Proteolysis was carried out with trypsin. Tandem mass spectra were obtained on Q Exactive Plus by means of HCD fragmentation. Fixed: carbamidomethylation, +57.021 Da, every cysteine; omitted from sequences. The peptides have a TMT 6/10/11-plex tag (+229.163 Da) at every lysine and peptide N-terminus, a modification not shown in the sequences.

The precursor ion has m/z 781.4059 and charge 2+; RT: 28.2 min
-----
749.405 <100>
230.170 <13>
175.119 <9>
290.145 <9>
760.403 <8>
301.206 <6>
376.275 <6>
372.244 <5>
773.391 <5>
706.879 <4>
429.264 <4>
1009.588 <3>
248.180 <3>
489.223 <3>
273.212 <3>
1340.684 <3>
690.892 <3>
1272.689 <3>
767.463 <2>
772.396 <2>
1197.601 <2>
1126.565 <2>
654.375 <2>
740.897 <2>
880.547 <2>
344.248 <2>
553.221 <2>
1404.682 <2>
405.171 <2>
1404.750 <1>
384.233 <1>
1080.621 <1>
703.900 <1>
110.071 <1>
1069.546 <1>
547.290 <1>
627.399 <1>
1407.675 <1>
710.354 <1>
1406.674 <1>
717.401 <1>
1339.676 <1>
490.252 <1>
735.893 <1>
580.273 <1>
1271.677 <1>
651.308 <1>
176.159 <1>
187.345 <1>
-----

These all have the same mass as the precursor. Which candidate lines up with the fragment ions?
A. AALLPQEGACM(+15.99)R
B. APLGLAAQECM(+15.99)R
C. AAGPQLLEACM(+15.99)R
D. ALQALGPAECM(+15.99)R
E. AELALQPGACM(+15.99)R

Selected: C, AAGPQLLEACM(+15.99)R.

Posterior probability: 0.99
Fragment matches: 175.12 -> y_1 | 230.17 -> whole tag | 273.21 -> a_1 | 301.21 -> b_1 | 344.25 -> a_2 | 372.24 -> b_2 | 429.26 -> b_3 | 489.22 -> y_4-64 | 553.22 -> y_4 | 654.38 -> b_5 | 749.41 -> prec-64^2 | 767.46 -> b_6 | 772.40 -> prec-18^2 | 880.55 -> b_7 | 1009.59 -> b_8 | 1069.55 -> y_9-64 | 1080.62 -> b_9 | 1126.57 -> y_10-64 | 1197.60 -> y_11-64